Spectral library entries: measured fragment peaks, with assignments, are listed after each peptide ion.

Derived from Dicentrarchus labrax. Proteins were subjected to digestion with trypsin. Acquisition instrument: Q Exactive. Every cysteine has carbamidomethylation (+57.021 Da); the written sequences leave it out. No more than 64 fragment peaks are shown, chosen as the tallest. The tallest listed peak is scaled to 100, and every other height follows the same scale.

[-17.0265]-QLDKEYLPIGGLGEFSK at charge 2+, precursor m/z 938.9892
130.086 7 y1-NH3
130.106 7
147.113 9 y1
169.134 8
183.149 5
187.072 4
195.113 3
197.129 3 a2
216.134 4 y2-H2O
226.118 17
234.145 20 y2
244.129 12
260.107 3
262.086 3
280.166 4
360.156 5
381.213 12 y3
387.151 4
450.234 4 b4-H2O
468.245 6 b4
534.294 5 int KEYL
567.277 13 y5
579.277 21 b5-H2O
597.288 27 b5
624.335 7
625.337 7
649.318 4
681.364 3
710.370 5
711.374 6
732.355 8 a6
733.359 9
737.379 6 y7
760.352 12 b6
761.354 17
772.407 6
794.404 20 y8
795.407 27
828.427 5
829.418 5
845.439 11 a7
846.443 16
856.427 3
859.437 4
873.435 10 b7
874.438 19
879.412 4
908.495 6
935.432 3
987.534 8
1004.541 48 y10
1005.544 100
1085.581 3
1117.628 6 y11
1118.629 18
1119.631 19
1237.560 4
1238.561 8
1281.692 12
1282.696 16
1325.592 5
1326.598 7
1410.731 4
1411.736 9
Posterior probability: 0.99

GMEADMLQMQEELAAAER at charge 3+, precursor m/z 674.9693
143.081 5 int AA
149.074 5
156.077 5
158.092 7 y1-NH3
161.074 41 a2
167.082 8
175.119 34 y1
189.069 35 b2
201.087 10 int EA
215.139 5
216.098 27
217.136 7 int ML-CO
219.080 5 int DM-CO
241.082 10 int EE-H2O
242.150 18 int LQ
243.080 8 int ME-H2O
245.130 8 int ML
247.075 9 int DM
258.108 10 int QE
259.092 6 int EE
260.106 16 int QM
261.090 5 int ME
287.135 6 y2-NH3
298.104 10 int EAD-H2O
304.161 10 y2
316.114 12 int EAD
318.112 24 b3
353.145 8
358.172 5 y3-NH3
370.124 5
371.138 8 b4-H2O
373.191 8 int MLQ
375.198 27 y3
387.151 7 int QEE
389.148 12 b4
429.144 8
431.196 5 int ADML
446.236 62 y4
447.154 5 int MEAD
486.166 9 b5-H2O
488.218 5 int DMLQ
499.748 5 y9-H2O^2+
500.248 6 y5-NH3
504.176 9 b5
517.273 100 y5
518.192 5 int MQEE
542.190 5
630.356 59 y6
635.215 13 b6
741.390 6 y7-H2O
748.300 11 b7
759.398 52 y7
785.453 9
870.431 7 y8-H2O
876.360 8 b8
888.442 63 y8
995.502 5
998.492 6 y9-H2O
999.478 12 y9-NH3
1016.501 28 y9
1112.502 5
1147.541 35 y10
1258.575 7 y11-NH3
1275.598 9 y11
Posterior probability: 0.99

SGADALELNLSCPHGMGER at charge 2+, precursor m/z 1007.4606
145.060 12 b2
156.703 9
175.119 16 y1
204.087 17
229.288 8
239.883 10
259.991 9
268.502 10
283.343 10
291.432 9
313.114 18 b4-H2O
331.125 19 b4
357.140 13
361.183 24 y3
368.544 10
384.150 28 b5-H2O
402.161 22 b5
420.787 9
470.225 16
476.202 11
492.223 13 y4
497.234 16 b6-H2O
500.519 11
515.244 20 b6
549.242 51 y5
573.332 10
644.287 27 b7
783.355 89 y7
881.169 12
943.386 32 y8
990.192 11
1030.422 100 y9
1126.488 10
1143.503 35 y10
1157.284 12
1257.546 90 y11
1370.634 57 y12
1482.635 12 y13-NH3
1499.671 61 y13
1612.752 28 y14
1770.930 16
Posterior probability: 0.99

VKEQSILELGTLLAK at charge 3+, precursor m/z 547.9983
120.081 17
129.102 43 y1-H2O
130.086 11 y1-NH3
136.076 18
147.113 20 y1
173.129 25
175.119 10
187.144 5 int TL-CO
197.129 14 int TL-H2O
199.180 6 int IL-CO
200.139 6 y2-H2O
201.123 10 y2-NH3
215.139 20 int TL
218.150 28 y2
227.175 7 int IL
228.170 7 b2
243.134 21 int LE
254.150 29 int LGT-H2O
272.160 19 int LGT
320.195 5
325.186 5
327.130 8
329.200 7
331.234 26 y3
343.197 7 b6^2+
357.213 5 b3
357.249 6
365.181 7
367.234 6
383.193 6
385.244 14 int LGTL
393.249 6
428.286 6
438.271 8
440.214 8
444.318 13 y4
456.280 7
485.271 5 b4
496.277 7
545.366 14 y5
554.294 9 b5-H2O
572.304 15 b5
584.377 12 y6-H2O
586.320 6
602.387 100 y6
603.326 6
614.314 7
650.351 5
657.394 6 a6
667.376 10 b6-H2O
668.361 9 b6-NH3
685.388 30 b6
705.429 8
715.471 49 y7
718.352 14
798.476 10 b7
826.420 5
826.503 14 y8-H2O
844.513 33 y8
852.498 5
909.502 5 b8-H2O
910.498 5 b8-H2O isotope
927.514 21 b8
957.598 13 y9
Posterior probability: 0.99